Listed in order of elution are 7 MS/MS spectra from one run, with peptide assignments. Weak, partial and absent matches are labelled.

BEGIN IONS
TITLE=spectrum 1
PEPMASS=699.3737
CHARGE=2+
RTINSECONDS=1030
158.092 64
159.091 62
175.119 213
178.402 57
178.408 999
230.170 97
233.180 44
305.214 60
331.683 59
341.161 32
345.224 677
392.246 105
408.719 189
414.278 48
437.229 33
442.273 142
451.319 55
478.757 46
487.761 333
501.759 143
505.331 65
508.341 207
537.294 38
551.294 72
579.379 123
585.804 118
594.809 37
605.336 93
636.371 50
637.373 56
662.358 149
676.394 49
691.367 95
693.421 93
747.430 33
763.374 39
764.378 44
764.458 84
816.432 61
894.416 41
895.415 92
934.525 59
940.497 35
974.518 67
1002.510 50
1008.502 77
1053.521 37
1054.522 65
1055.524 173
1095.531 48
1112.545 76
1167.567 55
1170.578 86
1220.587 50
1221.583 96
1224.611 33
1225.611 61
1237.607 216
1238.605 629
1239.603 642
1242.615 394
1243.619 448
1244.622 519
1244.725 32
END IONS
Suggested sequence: [+304.2071]-SIMGGSTDGLR (possible, 50%)
Precursor neutral mass: 1396.733 Da
Peak identities: {"158.092": "y1-NH3", "175.119": "y1", "305.214": "cleaved tag", "345.224": "y3", "392.246": "b1", "505.331": "b2", "636.371": "b3", "1053.521": "b8"}

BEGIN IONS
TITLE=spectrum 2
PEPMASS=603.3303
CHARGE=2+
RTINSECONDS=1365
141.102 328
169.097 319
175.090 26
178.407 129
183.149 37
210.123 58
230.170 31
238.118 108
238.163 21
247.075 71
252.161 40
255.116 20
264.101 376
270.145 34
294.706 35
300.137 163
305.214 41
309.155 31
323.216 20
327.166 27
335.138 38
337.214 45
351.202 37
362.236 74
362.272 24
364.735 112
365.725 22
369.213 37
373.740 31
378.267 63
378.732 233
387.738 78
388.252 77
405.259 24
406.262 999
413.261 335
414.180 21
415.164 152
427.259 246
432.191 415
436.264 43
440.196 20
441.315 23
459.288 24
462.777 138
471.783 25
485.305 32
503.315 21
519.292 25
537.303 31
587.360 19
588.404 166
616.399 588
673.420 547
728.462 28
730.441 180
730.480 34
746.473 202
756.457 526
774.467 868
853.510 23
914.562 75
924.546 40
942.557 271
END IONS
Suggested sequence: [+304.2071]-TPIGTPAMN (confident, 99%)
Mods: a TMTpro tag on the N-terminus
Bonds covered: 7 of 8
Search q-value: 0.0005
Precursor neutral mass: 1204.646 Da
Cleavage: one end was not made by the enzyme
Peak identities: {"141.102": "internal PA-CO", "169.097": "internal PA", "247.075": "y2-NH3", "264.101": "y2", "270.145": "internal TPA", "300.137": "internal PAM", "305.214": "cleaved tag", "327.166": "internal GTPA", "335.138": "y3", "369.213": "internal PIGT", "378.267": "a1", "406.262": "b1", "414.180": "y4-H2O", "415.164": "y4-NH3", "432.191": "y4", "485.305": "b2-H2O", "503.315": "b2", "537.303": "internal PIGTPA", "588.404": "a3", "616.399": "b3", "673.420": "b4", "746.473": "a5", "756.457": "b5-H2O", "774.467": "b5", "853.510": "b6-H2O", "914.562": "a7", "924.546": "b7-H2O", "942.557": "b7"}

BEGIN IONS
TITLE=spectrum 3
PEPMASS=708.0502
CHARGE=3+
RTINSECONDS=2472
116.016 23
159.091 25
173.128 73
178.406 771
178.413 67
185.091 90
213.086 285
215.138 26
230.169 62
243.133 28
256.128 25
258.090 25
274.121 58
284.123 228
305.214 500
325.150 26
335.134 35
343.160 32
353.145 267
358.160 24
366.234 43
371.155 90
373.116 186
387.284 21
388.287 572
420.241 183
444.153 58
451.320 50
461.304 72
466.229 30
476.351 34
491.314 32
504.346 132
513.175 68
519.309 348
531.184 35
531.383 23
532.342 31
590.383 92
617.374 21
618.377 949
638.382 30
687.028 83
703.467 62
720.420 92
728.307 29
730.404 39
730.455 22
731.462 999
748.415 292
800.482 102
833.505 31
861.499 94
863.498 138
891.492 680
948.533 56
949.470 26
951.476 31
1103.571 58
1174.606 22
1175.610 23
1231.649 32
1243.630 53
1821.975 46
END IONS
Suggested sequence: [+304.2071]-DVVIC[+57.0215]PDASLED[-18.0106]AK[+304.2071] (unlikely, 30%); [+304.2071]-DVVIC[+57.0215]PDASLE[-18.0106]DAK[+304.2071] (unlikely, 25%)
The fragments leave the site open.
Precursor neutral mass: 2121.129 Da
Peak identities for the leading candidate: {"185.091": "internal PD-CO", "213.086": "internal PD", "215.138": "internal LE-CO", "243.133": "internal LE", "258.090": "internal C[+57.0215]P", "274.121": "internal IC[+57.0215]", "284.123": "internal PDA", "305.214": "cleaved tag", "371.155": "internal PDAS", "373.116": "internal C[+57.0215]PD", "420.241": "b1", "444.153": "internal C[+57.0215]PDA", "451.320": "y1", "491.314": "a2", "504.346": "y2-H2O", "519.309": "b2", "590.383": "a3", "618.377": "b3", "703.467": "a4", "730.404": "y4-H2O", "731.462": "b4", "748.415": "y4", "861.499": "y5", "863.498": "a5", "891.492": "b5", "948.533": "y6", "1103.571": "b7", "1174.606": "b8", "1175.610": "b8 isotope", "1231.649": "y9", "1243.630": "b9-H2O"}

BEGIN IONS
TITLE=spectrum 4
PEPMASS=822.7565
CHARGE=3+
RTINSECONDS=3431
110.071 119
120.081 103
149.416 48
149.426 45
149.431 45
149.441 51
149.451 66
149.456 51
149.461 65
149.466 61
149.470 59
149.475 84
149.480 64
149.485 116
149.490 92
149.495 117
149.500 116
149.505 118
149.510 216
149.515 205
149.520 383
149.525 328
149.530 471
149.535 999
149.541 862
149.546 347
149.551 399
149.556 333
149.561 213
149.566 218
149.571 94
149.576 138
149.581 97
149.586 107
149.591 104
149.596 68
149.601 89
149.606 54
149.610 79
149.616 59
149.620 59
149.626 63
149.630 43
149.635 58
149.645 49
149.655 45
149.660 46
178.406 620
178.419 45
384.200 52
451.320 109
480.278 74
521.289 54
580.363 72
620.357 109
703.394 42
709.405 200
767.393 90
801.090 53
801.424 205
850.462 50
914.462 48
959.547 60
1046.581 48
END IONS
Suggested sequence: [+304.2071]-SEVM[+15.9949]FFADATSHLEEK[+304.2071] at M+1 (probable, 90%)
Mods: a TMTpro tag on the N-terminus, oxidation on M4 and a TMTpro tag on K16
Bonds covered: 9 of 15
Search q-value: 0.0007
Precursor neutral mass: 2465.248 Da (M+1 peak)
Peak identities: {"110.071": "immonium H", "120.081": "immonium F", "451.320": "y1", "480.278": "y5²⁺", "521.289": "b2", "580.363": "y2", "620.357": "b3", "703.394": "b4-CH4SO", "709.405": "y3", "767.393": "b4", "801.090": "p-CH4SO³⁺", "801.424": "p-CH4SO³⁺ isotope", "850.462": "b5-CH4SO", "914.462": "b5", "959.547": "y5", "1046.581": "y6"}

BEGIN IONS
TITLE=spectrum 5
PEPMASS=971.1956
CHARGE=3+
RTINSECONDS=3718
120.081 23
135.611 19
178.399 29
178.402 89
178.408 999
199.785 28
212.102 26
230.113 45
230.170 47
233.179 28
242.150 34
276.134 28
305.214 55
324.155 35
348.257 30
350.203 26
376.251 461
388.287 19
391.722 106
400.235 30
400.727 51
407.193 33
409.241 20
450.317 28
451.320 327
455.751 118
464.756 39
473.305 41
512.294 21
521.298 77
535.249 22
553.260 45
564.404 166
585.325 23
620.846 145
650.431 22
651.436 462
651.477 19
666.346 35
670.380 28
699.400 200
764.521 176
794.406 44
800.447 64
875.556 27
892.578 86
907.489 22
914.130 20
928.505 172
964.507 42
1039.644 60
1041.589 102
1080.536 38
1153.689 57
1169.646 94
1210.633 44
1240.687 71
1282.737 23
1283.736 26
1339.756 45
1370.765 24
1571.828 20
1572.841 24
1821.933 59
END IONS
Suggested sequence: [+304.2071]-APPETQLQAVDSSENFQISLK[+304.2071] at M+1 (confident, 99%)
Mods: a TMTpro tag on the N-terminus and a TMTpro tag on K21
Bonds covered: 17 of 20
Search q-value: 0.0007
Precursor neutral mass: 2910.565 Da (M+1 peak)
Peak identities: {"120.081": "immonium F", "212.102": "internal TQ-H2O", "230.113": "internal TQ", "242.150": "internal QL", "276.134": "internal FQ", "305.214": "cleaved tag", "324.155": "internal PPE", "348.257": "a1", "376.251": "b1", "451.320": "y1", "473.305": "b2", "553.260": "internal PPETQ", "564.404": "y2", "651.436": "y3", "666.346": "internal PPETQL", "699.400": "b4", "764.521": "y4", "800.447": "b5", "875.556": "y5-NH3", "892.578": "y5", "928.505": "b6", "1039.644": "y6", "1041.589": "b7", "1153.689": "y7", "1169.646": "b8", "1210.633": "y19-H2O²⁺", "1240.687": "b9", "1282.737": "y8", "1283.736": "y8 isotope", "1339.756": "b10", "1571.828": "y11", "1572.841": "y11 isotope"}

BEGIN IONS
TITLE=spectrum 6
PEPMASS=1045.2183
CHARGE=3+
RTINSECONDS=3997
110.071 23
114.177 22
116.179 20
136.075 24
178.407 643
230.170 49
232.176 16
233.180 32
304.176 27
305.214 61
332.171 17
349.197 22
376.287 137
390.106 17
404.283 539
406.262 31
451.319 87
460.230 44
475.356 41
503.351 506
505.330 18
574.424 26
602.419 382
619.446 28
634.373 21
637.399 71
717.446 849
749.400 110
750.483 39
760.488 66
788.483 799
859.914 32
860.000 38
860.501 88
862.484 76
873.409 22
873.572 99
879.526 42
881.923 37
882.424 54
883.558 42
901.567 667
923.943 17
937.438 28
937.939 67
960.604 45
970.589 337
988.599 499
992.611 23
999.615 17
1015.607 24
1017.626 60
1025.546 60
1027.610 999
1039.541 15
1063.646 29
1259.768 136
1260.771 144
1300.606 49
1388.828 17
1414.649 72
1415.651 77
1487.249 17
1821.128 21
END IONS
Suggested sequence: [+304.2071]-TVEDIYC[+57.0215]DNPPHQPVAIELWK[+304.2071] at M+1 (probable, 90%)
Mods: a TMTpro tag on the N-terminus, carbamidomethylation on C7 and a TMTpro tag on K21
Bonds covered: 16 of 20
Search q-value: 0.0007
Precursor neutral mass: 3132.633 Da (M+1 peak)
Peak identities: {"110.071": "immonium H", "136.075": "immonium Y", "305.214": "cleaved tag", "406.262": "b1", "451.319": "y1", "505.330": "b2", "634.373": "b3", "637.399": "y2", "749.400": "b4", "750.483": "y3", "860.000": "y12²⁺", "860.501": "y12²⁺ isotope", "862.484": "b5", "873.409": "b12²⁺", "879.526": "y4", "937.438": "b13²⁺", "937.939": "b13²⁺ isotope", "992.611": "y5", "1025.546": "b6", "1063.646": "y6", "1259.768": "y8", "1260.771": "y8 isotope", "1300.606": "b8", "1414.649": "b9", "1415.651": "b9 isotope"}

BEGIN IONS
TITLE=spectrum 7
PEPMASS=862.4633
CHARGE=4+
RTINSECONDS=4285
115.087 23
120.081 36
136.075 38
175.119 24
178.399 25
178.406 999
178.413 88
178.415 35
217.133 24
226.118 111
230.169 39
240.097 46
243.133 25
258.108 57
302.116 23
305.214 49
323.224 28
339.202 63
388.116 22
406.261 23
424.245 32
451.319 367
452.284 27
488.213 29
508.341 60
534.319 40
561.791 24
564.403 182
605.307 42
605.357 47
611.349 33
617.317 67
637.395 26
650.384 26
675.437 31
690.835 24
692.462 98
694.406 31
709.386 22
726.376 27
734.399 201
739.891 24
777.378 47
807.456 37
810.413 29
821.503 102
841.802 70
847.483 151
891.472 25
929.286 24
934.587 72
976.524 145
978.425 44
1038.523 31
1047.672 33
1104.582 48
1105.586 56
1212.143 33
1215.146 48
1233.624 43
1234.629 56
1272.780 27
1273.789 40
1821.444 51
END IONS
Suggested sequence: [+304.2071]-TQAEIEQEM[+15.9949]ATLQYTNPQLLEQLK[+304.2071] at M+3 (probable, 95%)
Mods: a TMTpro tag on the N-terminus, oxidation on M9 and a TMTpro tag on K24
Bonds covered: 15 of 23
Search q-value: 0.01
Precursor neutral mass: 3445.824 Da (M+3 peak)
Peak identities: {"136.075": "immonium Y", "305.214": "cleaved tag", "339.202": "internal PQL", "406.261": "b1", "451.319": "y1", "452.284": "internal PQLL", "534.319": "b2", "564.403": "y2", "605.357": "b3", "675.437": "y3-NH3", "692.462": "y3", "709.386": "internal PQLLEQ", "734.399": "b4", "821.503": "y4", "847.483": "b5", "934.587": "y5", "976.524": "b6", "1047.672": "y6", "1104.582": "b7", "1105.586": "b7 isotope", "1233.624": "b8", "1234.629": "b8 isotope", "1272.780": "y8", "1273.789": "y8 isotope"}

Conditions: Derived from Homo sapiens. The digest was prepared with trypsin. Instrument: Orbitrap Fusion Lumos (fragmentation by HCD).